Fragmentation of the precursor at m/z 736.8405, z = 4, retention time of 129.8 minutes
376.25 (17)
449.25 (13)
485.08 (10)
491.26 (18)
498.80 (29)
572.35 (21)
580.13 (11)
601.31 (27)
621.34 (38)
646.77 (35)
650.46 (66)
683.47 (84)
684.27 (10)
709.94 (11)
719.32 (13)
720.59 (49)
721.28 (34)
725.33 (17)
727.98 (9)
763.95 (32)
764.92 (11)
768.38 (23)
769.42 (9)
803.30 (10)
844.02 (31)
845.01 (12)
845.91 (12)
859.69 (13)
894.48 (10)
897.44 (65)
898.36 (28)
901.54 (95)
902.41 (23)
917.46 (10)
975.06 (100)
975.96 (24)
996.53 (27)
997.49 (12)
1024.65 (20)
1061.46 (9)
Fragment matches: 646.77 [y11++], 720.59 [y12++], 763.95 [y13++], 844.02 [y14++], 901.54 [y15++], 601.31 [y15+++], 975.06 [y16++], 650.46 [y16+++], 1024.65 [y17++], 683.47 [y17+++], 621.34 [b3], 768.38 [b4], 897.44 [b5], 996.53 [b6], 894.48 [y7-H2O], 769.42 [b4 13C], 898.36 [b5 13C], 997.49 [b6 13C]
Best hit: (tmt)-DYIFEVM(ox)DC(cam)SM(ox)PLIGEHQVEDR
How sure: 90%
Modified residues: a TMT 6/10/11-plex tag on the N-terminus, oxidation on M7, carbamidomethylation on C9 and oxidation on M11 | Share of listed intensity explained: 69% | Backbone bonds with an ion: 9 of 21 | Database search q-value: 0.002 | Protein match: Synapsin-2 (SYN2, Q92777) | Position in protein: 382-403 | Organism: Homo sapiens | Observed mass: 2943.333 Da

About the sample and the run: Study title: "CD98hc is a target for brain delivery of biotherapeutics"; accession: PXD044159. Organism of origin: Homo sapiens. Proteins were subjected to digestion with trypsin. Instrument = Orbitrap Fusion; fragmentation = CID. Low-resolution MS/MS; allow 0.5 m/z on fragment masses.